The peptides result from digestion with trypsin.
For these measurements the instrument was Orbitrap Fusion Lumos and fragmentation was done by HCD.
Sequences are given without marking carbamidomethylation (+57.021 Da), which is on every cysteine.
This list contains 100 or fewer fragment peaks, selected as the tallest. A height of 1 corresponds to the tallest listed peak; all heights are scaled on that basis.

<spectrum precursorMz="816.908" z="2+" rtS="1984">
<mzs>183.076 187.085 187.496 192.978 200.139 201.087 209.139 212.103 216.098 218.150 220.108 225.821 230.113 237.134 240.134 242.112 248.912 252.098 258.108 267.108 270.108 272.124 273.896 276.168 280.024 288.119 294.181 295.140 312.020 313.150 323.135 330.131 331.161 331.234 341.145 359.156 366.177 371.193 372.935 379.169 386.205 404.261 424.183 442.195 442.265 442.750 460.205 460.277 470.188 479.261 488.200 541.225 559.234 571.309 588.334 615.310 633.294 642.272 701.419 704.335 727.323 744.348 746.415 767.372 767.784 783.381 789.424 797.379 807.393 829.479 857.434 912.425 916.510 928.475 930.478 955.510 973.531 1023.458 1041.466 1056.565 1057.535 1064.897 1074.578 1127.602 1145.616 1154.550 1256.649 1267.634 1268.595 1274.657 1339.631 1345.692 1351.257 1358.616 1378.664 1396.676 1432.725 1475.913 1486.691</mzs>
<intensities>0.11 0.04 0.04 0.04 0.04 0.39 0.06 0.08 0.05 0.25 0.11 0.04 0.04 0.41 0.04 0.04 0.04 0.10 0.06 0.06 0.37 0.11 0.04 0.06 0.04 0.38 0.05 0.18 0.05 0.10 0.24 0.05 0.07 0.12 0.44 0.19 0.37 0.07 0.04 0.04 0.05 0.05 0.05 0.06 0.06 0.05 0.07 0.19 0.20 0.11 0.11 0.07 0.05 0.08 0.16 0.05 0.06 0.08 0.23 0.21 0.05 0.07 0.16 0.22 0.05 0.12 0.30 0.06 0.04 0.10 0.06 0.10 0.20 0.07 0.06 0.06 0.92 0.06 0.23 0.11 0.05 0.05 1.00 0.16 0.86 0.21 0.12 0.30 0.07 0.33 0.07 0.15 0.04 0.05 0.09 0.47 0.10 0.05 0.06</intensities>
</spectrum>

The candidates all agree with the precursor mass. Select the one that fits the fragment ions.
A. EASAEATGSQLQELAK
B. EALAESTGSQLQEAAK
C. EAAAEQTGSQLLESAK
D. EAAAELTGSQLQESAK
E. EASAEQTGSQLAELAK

EASAEATGSQLQELAK, candidate A. b and y ions matched to peaks: 19 for A, 4 for B, 5 for C, 5 for D and 13 for E.

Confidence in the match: very high, 99%
What each peak is: [(183.076, "b2-H2O"), (200.139, "y2-H2O"), (201.087, "b2"), (212.103, "internal ASA-H2O"), (216.098, "internal SQ"), (218.150, "y2"), (230.113, "internal ASA"), (258.108, "internal QE"), (270.108, "b3-H2O"), (272.124, "internal AEA"), (288.119, "b3"), (331.161, "a4"), (331.234, "y3"), (341.145, "b4-H2O"), (359.156, "b4"), (371.193, "internal LQE"), (386.205, "internal GSQL"), (442.265, "y4-H2O"), (460.205, "a5"), (460.277, "y4"), (470.188, "b5-H2O"), (488.200, "b5"), (541.225, "b6-H2O"), (559.234, "b6"), (571.309, "y5-NH3"), (588.334, "y5"), (642.272, "b7-H2O"), (701.419, "y6"), (829.479, "y7"), (916.510, "y8"), (973.531, "y9"), (1056.565, "y10-H2O"), (1074.578, "y10"), (1127.602, "y11-H2O"), (1145.616, "y11"), (1256.649, "y12-H2O"), (1274.657, "y12"), (1345.692, "y13"), (1432.725, "y14"), (1486.691, "b15")]